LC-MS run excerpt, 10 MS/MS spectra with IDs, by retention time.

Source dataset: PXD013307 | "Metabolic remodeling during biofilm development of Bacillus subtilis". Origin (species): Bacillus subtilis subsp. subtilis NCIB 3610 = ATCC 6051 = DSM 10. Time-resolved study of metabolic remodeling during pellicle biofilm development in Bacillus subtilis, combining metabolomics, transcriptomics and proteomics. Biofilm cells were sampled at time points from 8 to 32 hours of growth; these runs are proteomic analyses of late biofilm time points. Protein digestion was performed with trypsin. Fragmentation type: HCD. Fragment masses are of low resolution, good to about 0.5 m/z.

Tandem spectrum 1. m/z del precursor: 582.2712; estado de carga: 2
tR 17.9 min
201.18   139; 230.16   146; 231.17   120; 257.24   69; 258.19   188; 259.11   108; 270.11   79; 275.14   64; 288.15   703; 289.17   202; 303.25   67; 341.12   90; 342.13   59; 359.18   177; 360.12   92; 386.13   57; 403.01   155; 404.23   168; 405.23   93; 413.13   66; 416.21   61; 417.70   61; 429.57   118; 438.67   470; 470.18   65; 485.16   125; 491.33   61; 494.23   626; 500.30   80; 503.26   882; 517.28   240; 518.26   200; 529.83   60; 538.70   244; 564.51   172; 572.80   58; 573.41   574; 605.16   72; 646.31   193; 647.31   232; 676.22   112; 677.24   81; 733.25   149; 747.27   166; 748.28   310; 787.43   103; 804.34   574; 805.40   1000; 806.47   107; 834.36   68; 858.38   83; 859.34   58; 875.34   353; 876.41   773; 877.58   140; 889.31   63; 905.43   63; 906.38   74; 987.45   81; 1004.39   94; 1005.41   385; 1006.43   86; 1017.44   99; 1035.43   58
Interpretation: [Gln->pyro-Glu]-QFATGANSEQK
ID confidence: 95%
Other contenders: none
Molecular formula: C49H74N14O19
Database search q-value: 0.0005
Species: Bacillus subtilis
Fragment assignments: {"y2 +QK": 275.14, "y3 +E": 404.23, "y4 +S": 491.33, "y5 +N": 605.16, "y5 2+": 303.25, "y6 +A": 676.22, "y7 +G": 733.25, "y8 +T": 834.36, "y8 2+": 417.70, "y9 +A": 905.43, "b9": 889.31, "b10 +Q": 1017.44, "y2-H2O": 257.24, "y2-NH3": 258.19, "y3-H2O": 386.13, "y10-NH3": 1035.43, "b4-H2O": 413.13, "b5-H2O": 470.18, "p-H2O 2+": 573.41}

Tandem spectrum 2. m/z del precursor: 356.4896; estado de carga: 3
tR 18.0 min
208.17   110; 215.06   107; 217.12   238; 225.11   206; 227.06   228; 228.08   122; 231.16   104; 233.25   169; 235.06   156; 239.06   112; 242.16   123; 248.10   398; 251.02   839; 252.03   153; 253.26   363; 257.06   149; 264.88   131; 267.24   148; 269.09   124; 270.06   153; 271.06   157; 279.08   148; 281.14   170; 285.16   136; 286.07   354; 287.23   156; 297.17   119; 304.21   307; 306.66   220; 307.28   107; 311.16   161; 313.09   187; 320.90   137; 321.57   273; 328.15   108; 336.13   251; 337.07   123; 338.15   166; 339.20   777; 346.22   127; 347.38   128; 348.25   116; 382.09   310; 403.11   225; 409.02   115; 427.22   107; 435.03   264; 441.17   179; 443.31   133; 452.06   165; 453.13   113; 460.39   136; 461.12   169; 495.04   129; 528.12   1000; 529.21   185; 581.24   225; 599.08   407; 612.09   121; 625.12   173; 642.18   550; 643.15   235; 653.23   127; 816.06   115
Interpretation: FDYNSHER
ID confidence: 99%
Other contenders: none
Molecular formula: C46H62N14O16
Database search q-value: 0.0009
Species: Bacillus subtilis
Fragment assignments: {"y2 +ER": 304.21, "y3 +H": 441.17, "y4 +S": 528.12, "y4 2+": 264.88, "y5 +N": 642.18, "y5 2+": 321.57, "y6 2+ +Y": 403.11, "a2": 235.06, "y4 M+1": 529.21, "y5 M+1": 643.15}

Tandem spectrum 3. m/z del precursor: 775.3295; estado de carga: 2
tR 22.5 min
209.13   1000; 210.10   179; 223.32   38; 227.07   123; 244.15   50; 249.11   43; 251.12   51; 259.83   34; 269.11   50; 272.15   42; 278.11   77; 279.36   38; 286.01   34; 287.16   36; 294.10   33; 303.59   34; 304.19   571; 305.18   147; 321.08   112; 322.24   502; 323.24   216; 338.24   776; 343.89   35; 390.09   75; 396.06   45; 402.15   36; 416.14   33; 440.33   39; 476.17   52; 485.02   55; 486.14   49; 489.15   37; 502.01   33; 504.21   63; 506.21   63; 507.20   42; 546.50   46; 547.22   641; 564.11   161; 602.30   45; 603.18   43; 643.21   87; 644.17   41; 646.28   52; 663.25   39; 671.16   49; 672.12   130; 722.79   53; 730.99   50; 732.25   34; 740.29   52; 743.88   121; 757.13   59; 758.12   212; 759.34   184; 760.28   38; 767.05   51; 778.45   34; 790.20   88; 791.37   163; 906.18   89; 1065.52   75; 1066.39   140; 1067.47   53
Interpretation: AHLYC[Carbamidomethyl]DFHSDER
ID confidence: 99%
Other contenders: none
Molecular formula: C66H92N20O22S
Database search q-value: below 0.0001
Species: Bacillus subtilis
Fragment assignments: {"y2 +ER": 304.19, "y4 +SD": 506.21, "y5 +H": 643.21, "y6 +F": 790.20, "y8 +C[Carbamidomethyl]D": 1065.52, "b2 +AH": 209.13, "b3 +L": 322.24, "b6 +YC[Carbamidomethyl]D": 760.28, "y2-NH3": 287.16, "y3-NH3": 402.15, "y4-NH3": 489.15, "y5 M+1": 644.17}

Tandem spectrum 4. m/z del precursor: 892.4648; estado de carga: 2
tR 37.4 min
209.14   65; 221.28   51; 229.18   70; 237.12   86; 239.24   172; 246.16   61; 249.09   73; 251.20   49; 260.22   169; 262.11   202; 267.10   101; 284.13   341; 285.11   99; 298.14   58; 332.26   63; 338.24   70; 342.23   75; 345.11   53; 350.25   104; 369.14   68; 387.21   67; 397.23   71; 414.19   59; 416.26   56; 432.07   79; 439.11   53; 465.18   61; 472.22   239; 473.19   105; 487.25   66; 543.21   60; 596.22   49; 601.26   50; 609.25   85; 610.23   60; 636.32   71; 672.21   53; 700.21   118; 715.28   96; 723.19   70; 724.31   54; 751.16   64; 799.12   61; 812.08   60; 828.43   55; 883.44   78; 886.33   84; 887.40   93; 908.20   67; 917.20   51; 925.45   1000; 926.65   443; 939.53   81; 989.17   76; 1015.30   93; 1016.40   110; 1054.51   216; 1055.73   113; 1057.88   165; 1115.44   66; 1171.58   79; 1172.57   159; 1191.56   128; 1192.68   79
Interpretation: VAIIDTGVEYNHPDLK
ID confidence: 99%
Other contenders: none
Molecular formula: C80H126N20O26
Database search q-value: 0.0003
Species: Bacillus subtilis
Fragment assignments: {"y2 +LK": 260.22, "y4 +PD": 472.22, "y5 +H": 609.25, "y6 +N": 723.19, "y7 +Y": 886.33, "y8 +E": 1015.30, "y10 +GV": 1171.58, "b3 +VAI": 284.13, "b4 +I": 397.23, "b3-NH3": 267.10, "a4": 369.14, "p-H2O 2+": 883.44}

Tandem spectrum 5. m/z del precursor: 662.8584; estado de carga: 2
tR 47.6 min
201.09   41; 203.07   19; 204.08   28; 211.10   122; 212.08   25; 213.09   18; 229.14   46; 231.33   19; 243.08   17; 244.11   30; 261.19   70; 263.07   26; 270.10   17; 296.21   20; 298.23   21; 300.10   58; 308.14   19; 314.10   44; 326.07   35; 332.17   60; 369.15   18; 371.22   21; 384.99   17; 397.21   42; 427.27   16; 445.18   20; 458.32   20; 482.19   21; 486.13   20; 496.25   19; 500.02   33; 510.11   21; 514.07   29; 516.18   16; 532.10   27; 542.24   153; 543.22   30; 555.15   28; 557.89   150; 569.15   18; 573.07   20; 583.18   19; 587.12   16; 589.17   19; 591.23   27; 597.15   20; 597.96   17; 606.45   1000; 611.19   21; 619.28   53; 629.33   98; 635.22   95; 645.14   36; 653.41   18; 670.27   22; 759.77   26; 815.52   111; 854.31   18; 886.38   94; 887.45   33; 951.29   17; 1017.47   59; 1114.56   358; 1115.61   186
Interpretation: IPPMAWSPLAGGK
ID confidence: 99%
Other contenders: none
Molecular formula: C62H97N15O15S
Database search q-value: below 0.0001
Species: Bacillus subtilis
Fragment assignments: {"y2 +GK": 204.08, "y3 +G": 261.19, "y4 +A": 332.17, "y5 +L": 445.18, "y6 +P": 542.24, "y7 +S": 629.33, "y8 +W": 815.52, "y9 +A": 886.38, "y10 +M": 1017.47, "y11 +P": 1114.56, "y11 2+": 557.89, "y12 2+ +P": 606.45, "b2 +IP": 211.10, "b5 +PMA": 510.11, "y3-NH3": 244.11, "y4-H2O": 314.10, "a5": 482.19, "y6 M+1": 543.22, "y9 M+1": 887.45, "y11 M+1": 1115.61}

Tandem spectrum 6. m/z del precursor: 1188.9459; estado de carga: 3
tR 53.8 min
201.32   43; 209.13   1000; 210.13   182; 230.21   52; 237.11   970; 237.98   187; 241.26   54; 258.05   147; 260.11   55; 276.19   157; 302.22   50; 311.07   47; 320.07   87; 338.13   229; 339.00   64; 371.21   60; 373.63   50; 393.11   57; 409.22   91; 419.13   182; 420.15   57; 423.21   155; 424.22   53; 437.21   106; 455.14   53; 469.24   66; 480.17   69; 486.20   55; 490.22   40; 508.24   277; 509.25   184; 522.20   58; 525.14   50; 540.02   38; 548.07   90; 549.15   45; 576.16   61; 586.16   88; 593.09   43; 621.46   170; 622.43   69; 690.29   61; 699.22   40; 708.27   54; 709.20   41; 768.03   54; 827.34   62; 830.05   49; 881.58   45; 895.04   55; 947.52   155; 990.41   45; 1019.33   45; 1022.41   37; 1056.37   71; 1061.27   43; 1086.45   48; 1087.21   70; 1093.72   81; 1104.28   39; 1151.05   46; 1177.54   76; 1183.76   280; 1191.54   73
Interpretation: HVTVALSGEGADELFGGYNIYREPLSLKPFER
ID confidence: 90%
Other contenders: none
Molecular formula: C162H246N42O49
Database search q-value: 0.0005
Species: Bacillus subtilis
Fragment assignments: {"y12 2+": 768.03, "y14 2+ +NI": 881.58, "y18 2+": 1093.72, "b2 +HV": 237.11, "b3 +T": 338.13, "b4 +V": 437.21, "b5 +A": 508.24, "b6 +L": 621.46, "b7 +S": 708.27, "b11": 1022.41, "b3-H2O": 320.07, "b4-H2O": 419.13, "b5-H2O": 490.22, "a2": 209.13, "a4": 409.22, "b4-H2O M+1": 420.15, "b6 M+1": 622.43}

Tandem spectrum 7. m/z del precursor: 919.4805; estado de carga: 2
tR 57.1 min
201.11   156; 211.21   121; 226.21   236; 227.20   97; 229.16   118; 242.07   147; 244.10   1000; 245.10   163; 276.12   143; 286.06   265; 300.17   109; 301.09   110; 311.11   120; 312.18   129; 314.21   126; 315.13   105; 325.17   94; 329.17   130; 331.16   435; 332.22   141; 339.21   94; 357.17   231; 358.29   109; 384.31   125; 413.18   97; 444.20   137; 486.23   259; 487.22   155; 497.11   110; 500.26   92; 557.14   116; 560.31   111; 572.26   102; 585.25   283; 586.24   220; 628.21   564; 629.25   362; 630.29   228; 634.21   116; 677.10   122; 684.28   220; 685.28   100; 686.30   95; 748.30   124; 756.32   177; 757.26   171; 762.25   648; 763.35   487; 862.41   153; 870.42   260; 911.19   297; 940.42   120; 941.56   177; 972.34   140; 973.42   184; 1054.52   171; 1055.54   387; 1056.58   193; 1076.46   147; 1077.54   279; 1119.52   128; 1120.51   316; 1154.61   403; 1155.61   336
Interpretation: DIDRFDPLFFQISPK
ID confidence: 99%
Other contenders: none
Molecular formula: C87H128N20O24
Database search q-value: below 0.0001
Species: Bacillus subtilis
Fragment assignments: {"y2 +PK": 244.10, "y3 +S": 331.16, "y4 +I": 444.20, "y5 +Q": 572.26, "y9": 1076.46, "b2 +DI": 229.16, "b4 +DR": 500.26, "b6 +FD": 762.25, "b8 +PL": 972.34, "b9 +F": 1119.52, "y3-NH3": 314.21, "a2": 201.11}

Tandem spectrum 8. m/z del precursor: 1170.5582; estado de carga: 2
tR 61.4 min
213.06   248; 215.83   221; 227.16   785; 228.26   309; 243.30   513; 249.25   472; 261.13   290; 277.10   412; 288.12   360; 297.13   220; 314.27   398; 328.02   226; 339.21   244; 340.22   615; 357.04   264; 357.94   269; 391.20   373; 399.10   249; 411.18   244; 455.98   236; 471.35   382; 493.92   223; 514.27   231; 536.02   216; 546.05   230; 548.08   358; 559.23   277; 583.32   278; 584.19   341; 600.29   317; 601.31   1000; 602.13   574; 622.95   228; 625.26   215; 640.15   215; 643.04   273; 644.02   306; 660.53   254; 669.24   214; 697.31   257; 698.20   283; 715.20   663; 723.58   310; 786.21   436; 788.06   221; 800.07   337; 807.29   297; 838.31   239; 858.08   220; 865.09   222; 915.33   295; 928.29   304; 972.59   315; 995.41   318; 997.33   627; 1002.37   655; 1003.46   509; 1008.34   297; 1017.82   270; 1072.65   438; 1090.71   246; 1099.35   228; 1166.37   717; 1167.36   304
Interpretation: IYAPELMEDLYSEANPLTDR
ID confidence: 99%
Other contenders: none
Molecular formula: C103H158N24O36S
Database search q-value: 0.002
Species: Bacillus subtilis
Fragment assignments: {"y3 +TDR": 391.20, "y5 +PL": 601.31, "y6 +N": 715.20, "y7 +A": 786.21, "y8 +E": 915.33, "y9 +S": 1002.37, "b2 +IY": 277.10, "y6-NH3": 698.20, "b6-H2O": 669.24, "a2": 249.25, "y10 2+ or y5-H2O": 583.32, "y6-H2O or y12 2+": 697.31, "y9 M+1": 1003.46}

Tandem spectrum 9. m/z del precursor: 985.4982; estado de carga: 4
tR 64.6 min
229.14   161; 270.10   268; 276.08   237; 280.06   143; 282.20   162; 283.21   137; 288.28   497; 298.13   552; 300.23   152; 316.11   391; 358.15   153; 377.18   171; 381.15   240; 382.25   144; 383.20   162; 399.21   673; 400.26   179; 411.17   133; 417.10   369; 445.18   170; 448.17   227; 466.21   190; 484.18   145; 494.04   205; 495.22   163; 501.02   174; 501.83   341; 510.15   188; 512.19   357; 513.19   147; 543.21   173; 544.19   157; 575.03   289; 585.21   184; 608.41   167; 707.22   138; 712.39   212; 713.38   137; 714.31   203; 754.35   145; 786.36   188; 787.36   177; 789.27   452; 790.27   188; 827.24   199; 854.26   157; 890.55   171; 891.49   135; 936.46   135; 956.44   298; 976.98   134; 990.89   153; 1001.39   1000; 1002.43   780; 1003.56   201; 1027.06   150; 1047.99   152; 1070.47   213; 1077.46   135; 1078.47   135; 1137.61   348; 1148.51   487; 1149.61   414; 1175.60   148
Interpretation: EWTISDIEVTYKPNAVLSLGAVEFQFPDGFHATTR
ID confidence: 90%
Other contenders: none
Molecular formula: C181H268N44O55
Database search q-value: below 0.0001
Species: Bacillus subtilis
Fragment assignments: {"y2 +TR": 276.08, "y3 +T": 377.18, "y4 +A": 448.17, "y5 +H": 585.21, "y7 +GF": 789.27, "y9 +PD": 1001.39, "y10 +F": 1148.51, "y12 2+ +FQ": 712.39, "y16 2+": 890.55, "y18 2+ +SL": 990.89, "y31 3+": 1137.61, "b2 +EW": 316.11, "b3 +T": 417.10, "b2-H2O": 298.13, "b4-H2O": 512.19, "y6-H2O or b6-H2O": 714.31, "b8-H2O or y26 3+": 956.44, "b4-H2O M+1": 513.19, "y7 M+1": 790.27, "y9 M+1": 1002.43, "y10 M+1": 1149.61}

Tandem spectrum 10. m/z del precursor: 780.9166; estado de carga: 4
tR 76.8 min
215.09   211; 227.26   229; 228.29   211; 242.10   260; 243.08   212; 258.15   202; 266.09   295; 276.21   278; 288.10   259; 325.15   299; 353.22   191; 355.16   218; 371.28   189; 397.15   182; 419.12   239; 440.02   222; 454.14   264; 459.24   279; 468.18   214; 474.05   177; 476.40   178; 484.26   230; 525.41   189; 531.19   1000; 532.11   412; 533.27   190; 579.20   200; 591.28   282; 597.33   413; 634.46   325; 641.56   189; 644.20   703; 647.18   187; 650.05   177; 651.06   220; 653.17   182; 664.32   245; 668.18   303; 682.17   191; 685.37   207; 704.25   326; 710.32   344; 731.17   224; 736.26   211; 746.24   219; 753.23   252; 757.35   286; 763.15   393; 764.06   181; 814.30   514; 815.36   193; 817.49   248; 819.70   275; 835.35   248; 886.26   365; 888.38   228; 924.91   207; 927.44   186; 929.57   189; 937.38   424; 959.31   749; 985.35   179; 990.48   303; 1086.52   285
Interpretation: [Gln->pyro-Glu]-QAAAEGKPVLGVC[Carbamidomethyl]NGFQILQELGLLPGAMR
ID confidence: 90%
Other contenders: none
Molecular formula: C138H226N38O40S2
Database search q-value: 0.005
Species: Bacillus subtilis
Fragment assignments: {"y5": 531.19, "y5 2+": 266.09, "y6 +L": 644.20, "y7 +L": 757.35, "y8 +G": 814.30, "y9 +L": 927.44, "b4": 325.15, "b5 +E": 454.14, "b8 +GKP": 736.26, "b9 +V": 835.35, "y2-H2O": 288.10, "b12-H2O": 1086.52, "y5 M+1": 532.11, "y8 M+1": 815.36}